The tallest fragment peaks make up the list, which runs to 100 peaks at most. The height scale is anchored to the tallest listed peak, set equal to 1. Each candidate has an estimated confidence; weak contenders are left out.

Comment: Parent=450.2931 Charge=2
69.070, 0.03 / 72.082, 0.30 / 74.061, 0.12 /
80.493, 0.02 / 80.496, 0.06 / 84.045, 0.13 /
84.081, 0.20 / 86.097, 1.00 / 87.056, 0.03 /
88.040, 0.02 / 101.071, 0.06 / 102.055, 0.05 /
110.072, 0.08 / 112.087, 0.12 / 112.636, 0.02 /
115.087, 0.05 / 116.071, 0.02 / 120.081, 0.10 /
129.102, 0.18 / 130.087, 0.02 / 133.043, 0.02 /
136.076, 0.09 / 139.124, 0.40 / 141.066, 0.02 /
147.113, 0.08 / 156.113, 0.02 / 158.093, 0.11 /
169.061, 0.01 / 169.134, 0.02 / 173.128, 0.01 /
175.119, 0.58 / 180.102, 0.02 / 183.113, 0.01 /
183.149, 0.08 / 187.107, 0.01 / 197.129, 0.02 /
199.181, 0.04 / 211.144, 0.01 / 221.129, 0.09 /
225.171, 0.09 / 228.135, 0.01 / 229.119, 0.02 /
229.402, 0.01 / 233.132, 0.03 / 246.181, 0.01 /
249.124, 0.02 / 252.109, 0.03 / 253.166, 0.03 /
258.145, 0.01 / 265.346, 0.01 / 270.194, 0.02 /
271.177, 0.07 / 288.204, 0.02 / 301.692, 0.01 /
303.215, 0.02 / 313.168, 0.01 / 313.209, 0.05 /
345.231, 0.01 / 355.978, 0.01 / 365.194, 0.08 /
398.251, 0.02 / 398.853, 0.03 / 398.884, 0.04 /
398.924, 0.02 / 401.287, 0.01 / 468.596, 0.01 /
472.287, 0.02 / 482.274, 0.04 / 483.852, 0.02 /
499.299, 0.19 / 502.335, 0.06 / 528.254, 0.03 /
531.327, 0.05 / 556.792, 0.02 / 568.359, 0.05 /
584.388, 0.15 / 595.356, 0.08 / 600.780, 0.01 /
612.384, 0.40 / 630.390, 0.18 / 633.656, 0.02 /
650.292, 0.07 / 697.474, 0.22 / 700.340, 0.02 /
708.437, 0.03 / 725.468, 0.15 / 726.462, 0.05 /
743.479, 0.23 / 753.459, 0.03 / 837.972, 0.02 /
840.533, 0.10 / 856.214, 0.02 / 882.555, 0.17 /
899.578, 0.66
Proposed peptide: RIQTIIR
Estimated confidence: 99%
Modifications: none
Monoisotopic mass: 898.5712 Da
Backbone bonds with an ion: 6 of 6
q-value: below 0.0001
Measured neutral mass: 898.572 Da
Order not fixed by the main ion series: none
Identified fragments: 74.061 = immonium T, 84.045 = immonium Q-17, 86.097 = immonium L/I, 101.071 = immonium Q, 112.087 = immonium R-17, 158.093 = y_1-17, 175.119 = y_1, 253.166 = b_2-17, 270.194 = b_2, 271.177 = y_2-17, 288.204 = y_2, 398.251 = b_3, 401.287 = y_3, 482.274 = b_4-17, 499.299 = b_4, 502.335 = y_4, 584.388 = a_5, 595.356 = b_5-17, 612.384 = b_5, 630.390 = y_5, 697.474 = a_6, 708.437 = b_6-17, 725.468 = b_6, 743.479 = y_6, 899.578 = precursor

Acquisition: The sample originates from Schistosoma mansoni. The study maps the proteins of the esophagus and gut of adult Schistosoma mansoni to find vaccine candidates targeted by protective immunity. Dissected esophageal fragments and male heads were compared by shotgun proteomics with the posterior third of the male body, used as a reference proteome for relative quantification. Experimental condition: material: esophageal fragment; time: adult, 45 days after mouse infection. Peptides were produced with trypsin as the protease.